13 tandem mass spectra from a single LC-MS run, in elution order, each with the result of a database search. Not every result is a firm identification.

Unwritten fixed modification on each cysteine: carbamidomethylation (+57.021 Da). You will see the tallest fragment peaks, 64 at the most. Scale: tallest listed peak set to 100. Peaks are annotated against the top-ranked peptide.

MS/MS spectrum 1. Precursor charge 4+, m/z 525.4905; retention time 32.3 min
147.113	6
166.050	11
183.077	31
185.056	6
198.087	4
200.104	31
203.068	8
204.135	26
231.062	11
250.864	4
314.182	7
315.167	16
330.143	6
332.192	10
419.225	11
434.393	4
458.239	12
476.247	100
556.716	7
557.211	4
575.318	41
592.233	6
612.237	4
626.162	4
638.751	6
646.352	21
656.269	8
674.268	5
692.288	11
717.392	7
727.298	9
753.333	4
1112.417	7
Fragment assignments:
mz,ion
147.113,y1 +K
204.135,y2 +G
332.192,y3 +Q
419.225,y4 +S
476.247,y5 +G
575.318,y6 +V
646.352,y7 +A
717.392,y8 +A
200.104,b2 +AQ
656.269,b12++
727.298,b14++ +AA
314.182,y3-H2O
315.167,y3-NH3
458.239,y5-H2O
183.077,b2-NH3
203.068,internal-DD-CO
231.062,internal-DD
330.143,internal-GSQG
Candidate: AQDDESEARHGDAAAVGSQGK
Estimated confidence: 0.99
Close rivals: none
PTMs: none; Calculated monoisotopic mass: 2097.9312 Da

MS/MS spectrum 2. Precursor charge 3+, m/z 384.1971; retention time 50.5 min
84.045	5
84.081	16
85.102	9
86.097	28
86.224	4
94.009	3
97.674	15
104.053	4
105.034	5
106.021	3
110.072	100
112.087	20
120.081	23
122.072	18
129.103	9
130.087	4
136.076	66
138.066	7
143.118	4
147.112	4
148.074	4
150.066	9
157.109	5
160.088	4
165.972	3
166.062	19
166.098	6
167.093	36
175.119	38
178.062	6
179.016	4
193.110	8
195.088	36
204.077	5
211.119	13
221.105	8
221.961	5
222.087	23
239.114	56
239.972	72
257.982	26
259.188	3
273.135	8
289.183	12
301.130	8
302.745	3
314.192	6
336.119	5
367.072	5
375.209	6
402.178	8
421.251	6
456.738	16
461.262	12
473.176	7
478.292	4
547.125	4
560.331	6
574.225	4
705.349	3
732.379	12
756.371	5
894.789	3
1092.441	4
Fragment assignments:
mz,ion
175.119,y1 +R
478.292,y3 +FR
289.183,y4++ +V
375.209,y6++ +GD
456.738,y7++ +Y
239.114,b2 +TH
402.178,b3 +Y
574.225,b5 +GD
157.109,y1-H2O
314.192,y2-NH3
461.262,y3-NH3
560.331,y4-NH3
732.379,y6-NH3
221.105,b2-H2O
211.119,a2
273.135,internal-HY-CO
301.130,internal-HY
336.119,internal-YGD
473.176,internal-HYGD
110.072,immonium H
112.087,immonium R-NH3
120.081,immonium F
136.076,immonium Y
Candidate: THYGDVFRR
Estimated confidence: 0.99
Close rivals: none
PTMs: none; Calculated monoisotopic mass: 1149.5679 Da

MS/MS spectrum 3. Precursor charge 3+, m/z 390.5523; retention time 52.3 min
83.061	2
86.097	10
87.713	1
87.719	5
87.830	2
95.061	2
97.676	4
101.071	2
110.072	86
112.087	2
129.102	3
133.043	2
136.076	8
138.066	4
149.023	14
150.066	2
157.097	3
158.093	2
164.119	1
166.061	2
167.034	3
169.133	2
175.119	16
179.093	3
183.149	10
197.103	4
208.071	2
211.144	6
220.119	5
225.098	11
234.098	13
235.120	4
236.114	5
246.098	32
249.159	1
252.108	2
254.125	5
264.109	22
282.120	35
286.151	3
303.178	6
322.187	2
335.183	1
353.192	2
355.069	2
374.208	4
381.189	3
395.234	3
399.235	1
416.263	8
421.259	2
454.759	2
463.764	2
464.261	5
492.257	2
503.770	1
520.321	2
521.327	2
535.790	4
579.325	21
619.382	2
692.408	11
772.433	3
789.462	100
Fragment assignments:
mz,ion
175.119,y1 +R
303.178,y2 +Q
416.263,y3 +L
579.325,y4 +Y
692.408,y5 +L
789.462,y6 +P
395.234,y6++
463.764,y7++ +H
535.790,y9++ +GS
157.097,b2 +VG
381.189,b4 +SH
158.093,y1-NH3
286.151,y2-NH3
399.235,y3-NH3
772.433,y6-NH3
129.102,a2
353.192,a4
183.149,internal-PL-CO
197.103,internal-SH-CO
211.144,internal-PL
225.098,internal-SH
235.120,internal-HP
264.109,internal-GSH-H2O
282.120,internal-GSH
374.208,internal-PLY
86.097,immonium L/I
101.071,immonium Q
110.072,immonium H
112.087,immonium R-NH3
136.076,immonium Y
Candidate: VGSHPLYLQR
Estimated confidence: 0.99
Close rivals: none
PTMs: none; Calculated monoisotopic mass: 1168.6353 Da

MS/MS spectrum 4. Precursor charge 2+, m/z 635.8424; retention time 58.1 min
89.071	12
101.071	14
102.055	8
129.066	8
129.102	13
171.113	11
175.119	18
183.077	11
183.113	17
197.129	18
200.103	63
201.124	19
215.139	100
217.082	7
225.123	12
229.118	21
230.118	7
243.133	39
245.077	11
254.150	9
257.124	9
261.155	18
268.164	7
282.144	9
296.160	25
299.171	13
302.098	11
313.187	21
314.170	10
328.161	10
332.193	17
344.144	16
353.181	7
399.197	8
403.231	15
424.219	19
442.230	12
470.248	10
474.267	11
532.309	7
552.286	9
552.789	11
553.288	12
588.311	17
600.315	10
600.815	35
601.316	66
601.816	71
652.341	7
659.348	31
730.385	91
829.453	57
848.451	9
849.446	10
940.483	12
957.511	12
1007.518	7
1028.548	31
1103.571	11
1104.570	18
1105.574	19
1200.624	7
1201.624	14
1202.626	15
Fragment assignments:
mz,ion
261.155,y2 +NK
332.193,y3 +A
403.231,y4 +A
474.267,y5 +A
588.311,y6 +N
659.348,y7 +A
730.385,y8 +A
829.453,y9 +V
957.511,y10 +Q
1028.548,y11 +A
243.133,b2 +EI
314.170,b3 +A
442.230,b4 +Q
129.102,y1-H2O
940.483,y10-NH3
225.123,b2-H2O
296.160,b3-H2O
424.219,b4-H2O
102.055,a1
215.139,a2
171.113,internal-VA
200.103,internal-AQ
257.124,internal-AAN
299.171,internal-AQV
313.187,internal-IAQ
328.161,internal-AANA
101.071,immonium Q
Candidate: EIAQVAANAAANK
Estimated confidence: 0.99
Close rivals: none
PTMs: none; Calculated monoisotopic mass: 1269.6677 Da

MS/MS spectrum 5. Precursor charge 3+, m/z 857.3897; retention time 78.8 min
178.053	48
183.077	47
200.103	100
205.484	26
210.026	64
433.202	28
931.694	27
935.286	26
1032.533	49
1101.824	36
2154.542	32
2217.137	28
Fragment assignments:
mz,ion
433.202,y3 +EER
1032.533,y9
200.103,b2 +AQ
183.077,b2-NH3
Candidate: AQSSLDSM(ox)STNEEAAAETKAVEER
Estimated confidence: 0.60
Close rivals: none

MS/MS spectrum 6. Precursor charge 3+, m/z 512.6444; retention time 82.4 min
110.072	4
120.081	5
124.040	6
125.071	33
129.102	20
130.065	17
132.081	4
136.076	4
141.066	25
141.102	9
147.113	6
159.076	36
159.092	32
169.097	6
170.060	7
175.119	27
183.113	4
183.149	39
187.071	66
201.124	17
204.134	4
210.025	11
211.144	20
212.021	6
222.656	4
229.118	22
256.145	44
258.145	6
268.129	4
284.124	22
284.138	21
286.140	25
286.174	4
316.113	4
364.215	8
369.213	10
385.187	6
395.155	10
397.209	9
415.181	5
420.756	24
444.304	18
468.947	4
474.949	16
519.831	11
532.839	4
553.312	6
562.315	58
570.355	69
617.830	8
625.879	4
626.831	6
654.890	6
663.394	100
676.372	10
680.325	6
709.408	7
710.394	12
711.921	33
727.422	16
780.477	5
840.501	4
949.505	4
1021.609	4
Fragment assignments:
mz,ion
204.134,y2 +KG
519.831,y9++
570.355,y10++ +T
663.394,y11++ +W
711.921,y12++ +P
474.949,y12+++
211.144,b2 +LP
780.477,y7-NH3
183.149,a2
385.187,internal-PWT
159.092,immonium W
Candidate: LPWTLQARPLRKG
Estimated confidence: 0.90
Close rivals: none
PTMs: none; Calculated monoisotopic mass: 1534.9096 Da
Further peaks fit a co-eluting peptide: GEVEPADLPADLRR, charge 3, m/z 513.27; its peaks: y1 175.119, b2 187.071, b3 286.140, b4 415.181, y3 444.304, y6 727.422, y7 840.501

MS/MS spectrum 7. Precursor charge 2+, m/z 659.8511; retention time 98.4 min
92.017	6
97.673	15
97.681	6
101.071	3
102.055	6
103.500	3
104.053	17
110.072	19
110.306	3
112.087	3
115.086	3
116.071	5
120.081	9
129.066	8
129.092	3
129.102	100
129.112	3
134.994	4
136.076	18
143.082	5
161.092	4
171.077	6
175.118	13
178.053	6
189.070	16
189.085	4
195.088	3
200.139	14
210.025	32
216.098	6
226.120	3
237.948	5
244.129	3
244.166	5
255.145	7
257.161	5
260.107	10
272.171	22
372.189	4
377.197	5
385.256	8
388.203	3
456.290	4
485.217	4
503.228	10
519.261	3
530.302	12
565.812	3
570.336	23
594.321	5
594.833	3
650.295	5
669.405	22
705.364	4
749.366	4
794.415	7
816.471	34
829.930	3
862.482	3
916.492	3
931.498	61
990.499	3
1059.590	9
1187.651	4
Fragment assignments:
mz,ion
175.118,y1 +R
272.171,y2 +P
385.256,y3 +L
456.290,y4 +A
570.336,y5 +N
669.405,y6 +V
816.471,y7 +F
931.498,y8 +D
1059.590,y9 +K
530.302,y9++
565.812,y10++ +A
1187.651,y11 +G
594.321,y11++
189.070,b2 +MG
260.107,b3 +A
388.203,b4 +K
503.228,b5 +D
650.295,b6 +F
749.366,b7 +V
255.145,y2-NH3
485.217,b5-H2O
101.071,internal-GA-CO
129.066,internal-GA
200.139,internal-AK
244.129,internal-KD
257.161,internal-GAK
372.189,internal-GAKD
104.053,immonium M
112.087,immonium R-NH3
120.081,immonium F
129.112,immonium R
Candidate: MGAKDFVNALPR
Estimated confidence: 0.99
Close rivals: none
PTMs: none; Calculated monoisotopic mass: 1317.6863 Da

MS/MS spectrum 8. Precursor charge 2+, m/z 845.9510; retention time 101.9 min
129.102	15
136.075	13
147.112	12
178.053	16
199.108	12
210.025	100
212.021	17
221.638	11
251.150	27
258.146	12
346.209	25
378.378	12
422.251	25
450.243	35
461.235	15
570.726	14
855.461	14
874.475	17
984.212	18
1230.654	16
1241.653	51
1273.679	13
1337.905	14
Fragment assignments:
mz,ion
147.112,y1 +K
346.209,y3 +AQ
461.235,y4 +D
1241.653,y11
450.243,b5
874.475,b9
1230.654,b12 +WGI
129.102,y1-H2O
258.146,y2-NH3
422.251,a5
Candidate: LAGAHPDVLWGIDAQK
Estimated confidence: 0.90
Close rivals: none
PTMs: none; Calculated monoisotopic mass: 1689.8839 Da

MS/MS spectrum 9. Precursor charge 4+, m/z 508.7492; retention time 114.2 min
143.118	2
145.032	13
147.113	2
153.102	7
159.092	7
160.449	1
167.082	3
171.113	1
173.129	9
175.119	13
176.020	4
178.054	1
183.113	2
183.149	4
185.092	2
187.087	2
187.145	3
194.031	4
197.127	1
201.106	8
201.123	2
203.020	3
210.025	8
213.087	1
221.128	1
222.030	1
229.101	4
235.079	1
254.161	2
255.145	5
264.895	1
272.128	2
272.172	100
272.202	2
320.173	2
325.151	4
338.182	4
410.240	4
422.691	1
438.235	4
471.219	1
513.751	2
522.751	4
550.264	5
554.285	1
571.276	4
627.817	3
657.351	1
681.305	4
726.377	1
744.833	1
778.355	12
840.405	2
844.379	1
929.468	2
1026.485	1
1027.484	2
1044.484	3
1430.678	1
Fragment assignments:
mz,ion
175.119,y1 +R
272.172,y2 +P
550.264,y4 +YD
681.305,y5 +M
778.355,y6 +P
201.123,b2 +SL
338.182,b3 +H
929.468,b7
1044.484,b8 +D
522.751,b8++
571.276,b9++ +P
627.817,b10++ +L
254.161,y2-H2O
255.145,y2-NH3
183.113,b2-H2O
320.173,b3-H2O
1026.485,b8-H2O
173.129,a2
185.092,internal-DP-CO
201.106,internal-PM-CO
213.087,internal-DP
229.101,internal-PM
159.092,immonium W
1027.484,b8-H2O iso1
Candidate: SLHKYNWDPLPMYDPR
Estimated confidence: 0.99
Close rivals: none
PTMs: none; Calculated monoisotopic mass: 2030.9673 Da

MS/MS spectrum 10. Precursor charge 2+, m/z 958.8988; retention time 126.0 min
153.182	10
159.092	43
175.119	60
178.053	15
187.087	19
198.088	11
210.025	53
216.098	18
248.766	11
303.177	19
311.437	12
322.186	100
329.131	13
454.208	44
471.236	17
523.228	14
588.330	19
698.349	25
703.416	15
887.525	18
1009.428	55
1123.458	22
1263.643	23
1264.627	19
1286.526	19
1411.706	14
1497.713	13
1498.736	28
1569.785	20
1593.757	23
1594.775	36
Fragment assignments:
mz,ion
175.119,y1 +R
1009.428,y8
1123.458,y9 +N
1286.526,y10 +Y
471.236,b4
454.208,b4-NH3
159.092,immonium W
Candidate: QGVWCYNPDSEQYDR
Estimated confidence: 0.90
Close rivals: none
PTMs: only the fixed ones; Calculated monoisotopic mass: 1915.7795 Da

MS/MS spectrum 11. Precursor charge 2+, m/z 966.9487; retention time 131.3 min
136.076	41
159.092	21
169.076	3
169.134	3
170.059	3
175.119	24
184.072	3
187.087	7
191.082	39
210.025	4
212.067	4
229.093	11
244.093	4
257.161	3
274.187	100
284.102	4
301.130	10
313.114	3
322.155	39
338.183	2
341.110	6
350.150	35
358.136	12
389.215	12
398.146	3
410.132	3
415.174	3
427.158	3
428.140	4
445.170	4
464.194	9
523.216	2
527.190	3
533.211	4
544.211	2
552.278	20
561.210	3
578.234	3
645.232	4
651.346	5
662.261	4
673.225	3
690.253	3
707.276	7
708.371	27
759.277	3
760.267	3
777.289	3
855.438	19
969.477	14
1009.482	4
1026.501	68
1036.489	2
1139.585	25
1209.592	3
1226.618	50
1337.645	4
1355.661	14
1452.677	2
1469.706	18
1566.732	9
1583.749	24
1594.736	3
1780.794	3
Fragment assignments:
mz,ion
175.119,y1 +R
274.187,y2 +V
389.215,y3 +D
552.278,y4 +Y
651.346,y5 +V
708.371,y6 +G
855.438,y7 +F
969.477,y8 +N
1026.501,y9 +G
1139.585,y10 +L
1226.618,y11 +S
1355.661,y12 +E
1469.706,y13 +N
1583.749,y14 +N
350.150,b2 +YW
464.194,b3 +N
578.234,b4 +N
707.276,b5 +E
257.161,y2-NH3
1009.482,y9-NH3
1209.592,y11-NH3
1337.645,y12-H2O
1452.677,y13-NH3
1566.732,y14-NH3
561.210,b4-NH3
690.253,b5-NH3
777.289,b6-NH3
322.155,a2
229.093,internal-NN
244.093,internal-NE
301.130,internal-WN
358.136,internal-NNE
415.174,internal-WNN
445.170,internal-NNES
544.211,internal-WNNE
136.076,immonium Y
159.092,immonium W
Candidate: YWNNESLGNFGVYDVR
Estimated confidence: 0.98
Close rivals: none
PTMs: none; Calculated monoisotopic mass: 1931.8802 Da

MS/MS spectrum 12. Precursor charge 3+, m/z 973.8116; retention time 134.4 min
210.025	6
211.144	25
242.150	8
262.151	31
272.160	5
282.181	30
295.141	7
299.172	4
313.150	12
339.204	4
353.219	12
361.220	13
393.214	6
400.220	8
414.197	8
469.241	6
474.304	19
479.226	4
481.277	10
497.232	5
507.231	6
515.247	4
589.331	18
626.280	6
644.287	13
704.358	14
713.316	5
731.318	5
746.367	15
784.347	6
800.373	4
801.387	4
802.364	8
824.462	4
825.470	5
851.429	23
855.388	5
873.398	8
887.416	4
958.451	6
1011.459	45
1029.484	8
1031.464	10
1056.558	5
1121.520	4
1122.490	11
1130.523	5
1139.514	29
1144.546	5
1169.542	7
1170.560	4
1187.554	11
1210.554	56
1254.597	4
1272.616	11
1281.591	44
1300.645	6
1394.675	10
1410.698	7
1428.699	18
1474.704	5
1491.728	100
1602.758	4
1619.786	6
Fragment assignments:
mz,ion
262.151,y2 +SR
361.220,y3 +V
474.304,y4 +L
589.331,y5 +D
704.358,y6 +D
851.429,y7 +F
1011.459,y8 +C
1139.514,y9 +Q
1210.554,y10 +A
1281.591,y11 +A
1394.675,y12 +L
1491.728,y13 +P
746.367,y13++
1619.786,y14 +Q
469.241,b5
800.373,b8 +TTE
887.416,b9 +S
958.451,b10 +A
1029.484,b11 +A
1187.554,b13 +TG
1300.645,b14 +L
1428.699,b15 +Q
497.232,y8-H2O++
1122.490,y9-NH3
1474.704,y13-NH3
1602.758,y14-NH3
801.387,y14-H2O++
1169.542,b13-H2O
1410.698,b15-H2O
211.144,internal-PL
242.150,internal-LQ
272.160,internal-TGL
282.181,internal-PLA
295.141,internal-PSQ-H2O
299.172,internal-GLQ
313.150,internal-PSQ
339.204,internal-LQP
353.219,internal-PLAA
400.220,internal-TGLQ
414.197,internal-PSQT
481.277,internal-PLAAQ
515.247,internal-PSQTT
644.287,internal-PSQTTE
Candidate: GVPSQTTESAATGLQPLAAQCFDDLVSR
Estimated confidence: 0.99
Close rivals: none
PTMs: only the fixed ones; Calculated monoisotopic mass: 2918.4080 Da

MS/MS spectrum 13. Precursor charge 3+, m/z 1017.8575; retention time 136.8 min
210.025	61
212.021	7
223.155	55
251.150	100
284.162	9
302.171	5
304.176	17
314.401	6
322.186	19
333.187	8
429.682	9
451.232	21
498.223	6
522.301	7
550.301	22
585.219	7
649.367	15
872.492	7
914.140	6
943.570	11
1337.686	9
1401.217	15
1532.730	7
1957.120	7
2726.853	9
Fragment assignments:
mz,ion
333.187,y3 +TGR
943.570,y8
1401.217,y24++
251.150,b2 +HL
322.186,b3 +A
451.232,b4 +E
550.301,b5 +V
649.367,b6 +V
304.176,b3-H2O
223.155,a2
522.301,a5
Candidate: HLAEVVQYNYSNVVDYVDREVLLTGR
Estimated confidence: 0.90
Close rivals: none
PTMs: none; Calculated monoisotopic mass: 3050.5461 Da

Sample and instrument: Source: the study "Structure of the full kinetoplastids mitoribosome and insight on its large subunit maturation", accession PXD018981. Organisms in this study: Leishmania tarentolae and Trypanosoma cruzi cruzi. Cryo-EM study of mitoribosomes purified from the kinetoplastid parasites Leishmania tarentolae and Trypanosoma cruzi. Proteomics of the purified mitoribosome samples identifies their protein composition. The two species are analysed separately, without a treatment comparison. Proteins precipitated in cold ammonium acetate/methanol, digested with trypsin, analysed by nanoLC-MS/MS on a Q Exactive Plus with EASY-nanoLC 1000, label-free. Digestion of the proteins employed trypsin. Fragmentation | HCD.